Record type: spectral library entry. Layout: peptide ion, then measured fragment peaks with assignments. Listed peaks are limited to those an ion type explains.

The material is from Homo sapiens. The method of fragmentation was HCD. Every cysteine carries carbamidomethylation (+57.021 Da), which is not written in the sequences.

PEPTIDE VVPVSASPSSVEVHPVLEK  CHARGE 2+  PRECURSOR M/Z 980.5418
129.102=5 = y1-H2O
171.150=24 = a2
199.144=17 = b2
258.144=5 = y2-H2O
266.150=15 = internal-PVS-H2O
276.155=11 = y2
284.160=40 = internal-PVS
296.197=15 = b3
355.198=25 = internal-PVSA
389.238=15 = y3
442.230=41 = internal-PVSAS
585.360=59 = y5
660.857=7 = y12++
722.418=28 = y6
783.412=20 = y15++
872.461=15 = y17-H2O++
872.966=18 = y17-NH3++
881.475=98 = y17++
950.526=18 = y8
1223.657=12 = y11
1302.693=5 = y12-H2O
1320.717=100 = y12
1407.752=40 = y13
1478.793=19 = y14
1565.812=37 = y15
Chance of being right: 99%

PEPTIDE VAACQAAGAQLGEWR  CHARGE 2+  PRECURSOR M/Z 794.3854
133.043=19 = imm. C(cam)
143.118=24 = a2
171.113=32 = b2
175.119=25 = y1
200.104=4 = internal-QA
232.075=19 = internal-AC
242.150=27 = b3
289.096=18 = internal-CQ
303.112=6 = internal-AAC
360.134=20 = internal-ACQ
361.198=35 = y2
431.174=7 = internal-AACQ
530.235=6 = b5
547.262=29 = y4
660.349=27 = y5
788.410=19 = y6
859.452=20 = y7
916.465=100 = y8
987.502=98 = y9
1058.539=89 = y10
1169.562=7 = y11-NH3
1186.602=37 = y11
Chance of being right: 90%

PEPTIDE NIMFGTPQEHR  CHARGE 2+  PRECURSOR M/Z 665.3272
120.082=100 = imm. F
175.120=10 = y1
200.141=48 = a2
226.120=13 = internal-PQ
228.136=39 = b2
312.178=7 = y2
359.177=9 = b3
599.293=9 = y10-H2O++
824.408=42 = y7
971.465=44 = y8
1102.504=34 = y9
Chance of being right: 98%

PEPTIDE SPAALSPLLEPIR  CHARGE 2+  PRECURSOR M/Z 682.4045
141.103=2 = internal-PA-CO
157.098=16 = a2
169.098=9 = internal-PA
175.119=8 = y1
183.150=4 = internal-PL-CO
185.093=20 = b2
201.124=2 = internal-LS
211.145=2 = internal-PL
238.120=12 = b3-H2O
240.135=19 = internal-PAA
256.130=45 = b3
272.161=2 = internal-ALS
299.172=11 = a4
309.157=8 = b4-H2O
327.167=45 = b4
353.219=5 = internal-PAAL
368.231=5 = y3-NH3
385.256=19 = y3
412.257=9 = a5
419.268=4 = y7++
422.243=9 = b5-H2O
440.252=16 = b5
509.273=5 = b6-H2O
514.300=5 = y4
527.284=8 = b6
627.391=8 = y5
740.466=4 = y6
837.521=100 = y7
924.554=94 = y8
1019.625=2 = y9-H2O
1037.639=45 = y9
1108.676=24 = y10
1179.716=20 = y11
Chance of being right: 99%

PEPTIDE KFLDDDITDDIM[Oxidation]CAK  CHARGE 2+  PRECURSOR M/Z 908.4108
101.107=5 = a1
120.081=22 = imm. F
129.102=100 = y1-H2O
130.086=4 = y1-NH3
133.043=6 = imm. C(cam)
147.113=8 = y1
201.124=5 = y2-NH3
218.150=13 = y2
229.120=4 = internal-LD
233.165=19 = internal-FL-CO
248.176=9 = a2
258.161=10 = b2-H2O
259.145=7 = b2-NH3
261.160=7 = internal-FL
276.171=12 = b2
308.075=5 = internal-M[Oxidation]C
332.109=8 = internal-TDD
344.146=7 = internal-LDD
346.088=11 = internal-DDD
371.243=10 = b3-H2O
376.186=4 = internal-FLD
378.181=33 = y3
389.255=12 = b3
445.193=6 = internal-DDIT
459.172=17 = internal-LDDD
461.218=30 = y4-CH4SO
504.283=9 = b4
525.218=22 = y4
574.303=18 = y5-CH4SO
619.311=6 = b5
638.302=10 = y5
689.329=9 = y6-CH4SO
734.340=13 = b6
753.330=9 = y6
804.360=8 = y7-CH4SO
847.422=12 = b7
868.353=6 = y7
876.412=11 = p-CH4SO++
905.406=23 = y8-CH4SO
969.403=18 = y8
1018.488=10 = y9-CH4SO
1063.492=6 = b9
1082.484=7 = y9
1133.509=10 = y10-CH4SO
1178.523=26 = b10
1197.516=4 = y10
1263.611=4 = a11
1291.609=9 = b11
1363.575=18 = y12-CH4SO
1427.565=8 = y12
1476.647=12 = y13-CH4SO
1623.723=7 = y14-CH4SO
Chance of being right: 99%

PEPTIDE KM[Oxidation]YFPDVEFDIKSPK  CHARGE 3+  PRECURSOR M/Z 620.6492
129.103=88 = y1-H2O
130.087=14 = y1-NH3
136.076=19 = imm. Y
147.113=28 = y1
201.124=10 = internal-VE-CO
212.140=9 = b2-CH4SO
213.087=32 = internal-PD
226.156=9 = y2-H2O
229.118=11 = internal-VE
244.166=26 = y2
259.110=7 = b2-NH3
276.138=9 = b2
286.692=13 = y5++
311.106=13 = internal-M[Oxidation]Y
312.154=9 = internal-PDV
331.198=44 = y3
344.206=7 = y6++
399.679=7 = b6++
417.740=29 = y7++
441.283=11 = y4-H2O
444.246=8 = internal-DIKS
458.174=17 = internal-M[Oxidation]YF
459.293=18 = y4
473.255=20 = y8-H2O++
482.263=10 = y8++
504.279=7 = internal-FDIK
522.271=14 = b4-CH4SO
531.799=12 = y9++
586.271=51 = b4
599.313=8 = p-CH4SO+++
637.835=22 = y11++
687.405=51 = y6
711.368=10 = y12++
734.352=26 = b6-CH4SO
770.355=9 = a6
798.349=100 = b6
833.422=14 = b7-CH4SO
834.475=74 = y7
897.418=38 = b7
945.506=13 = y8-H2O
962.467=10 = b8-CH4SO
963.512=40 = y8
1026.456=21 = b8
1062.578=7 = y9
1274.670=20 = y11
1288.562=7 = b10
Chance of being right: 99%